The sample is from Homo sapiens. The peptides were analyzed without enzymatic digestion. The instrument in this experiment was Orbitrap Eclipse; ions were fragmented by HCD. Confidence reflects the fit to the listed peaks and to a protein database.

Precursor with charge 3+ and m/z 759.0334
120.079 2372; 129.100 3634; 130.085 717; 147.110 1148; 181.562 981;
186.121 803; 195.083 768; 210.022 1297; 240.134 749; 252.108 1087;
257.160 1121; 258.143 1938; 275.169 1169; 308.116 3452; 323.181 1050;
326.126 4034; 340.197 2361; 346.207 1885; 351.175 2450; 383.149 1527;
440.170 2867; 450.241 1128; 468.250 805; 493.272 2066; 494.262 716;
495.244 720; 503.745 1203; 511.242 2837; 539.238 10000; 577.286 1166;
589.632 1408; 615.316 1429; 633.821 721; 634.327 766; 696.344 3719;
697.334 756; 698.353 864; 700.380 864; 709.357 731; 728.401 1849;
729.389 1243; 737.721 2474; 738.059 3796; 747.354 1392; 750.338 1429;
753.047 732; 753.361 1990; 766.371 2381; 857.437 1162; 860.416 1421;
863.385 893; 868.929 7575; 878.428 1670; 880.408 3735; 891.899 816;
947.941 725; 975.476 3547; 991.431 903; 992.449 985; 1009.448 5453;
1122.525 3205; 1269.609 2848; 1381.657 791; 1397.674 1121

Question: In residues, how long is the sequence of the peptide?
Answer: 22 amino acid residues.

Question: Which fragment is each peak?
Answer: {"147.110": "y1+ +K", "275.169": "y2+ +Q", "346.207": "y3+ +A", "493.272": "y4+ +F", "709.357": "y6+ +SE", "766.371": "y7+ +G", "880.408": "y8+ +N", "1009.448": "y9+ +E", "1122.525": "y10+ +I", "1269.609": "y11+ +F", "1397.674": "y12+ +Q", "868.929": "y16++", "975.476": "y19++ +GGV", "696.344": "y20+++ +H", "326.126": "b3+ +GMH", "383.149": "b4+ +G", "440.170": "b5+ +G", "539.238": "b6+ +V", "750.338": "b9+ +PGG", "878.428": "b10+ +K", "503.745": "b11++ +Q", "577.286": "b12++ +F", "633.821": "b13++ +I", "698.353": "b14++ +E", "891.899": "b18++", "129.100": "y1-H2O+", "130.085": "y1-NH3+", "257.160": "y2-H2O+", "258.143": "y2-NH3+", "863.385": "y8-NH3+", "991.431": "y9-H2O+", "992.449": "y9-NH3+", "308.116": "b3-H2O+", "860.416": "b10-H2O+", "495.244": "b11-NH3++", "511.242": "a6+", "753.361": "prec-NH3+++", "186.121": "int(GK)", "252.108": "int(HGG)", "340.197": "int(PGGK)", "351.175": "int(HGGV)", "468.250": "int(PGGKQ)", "120.079": "imm(F)", "634.327": "b13++ iso1"}

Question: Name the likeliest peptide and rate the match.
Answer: GMHGGVPGGKQFIENGSEFAQK
Confidence in the match: near certain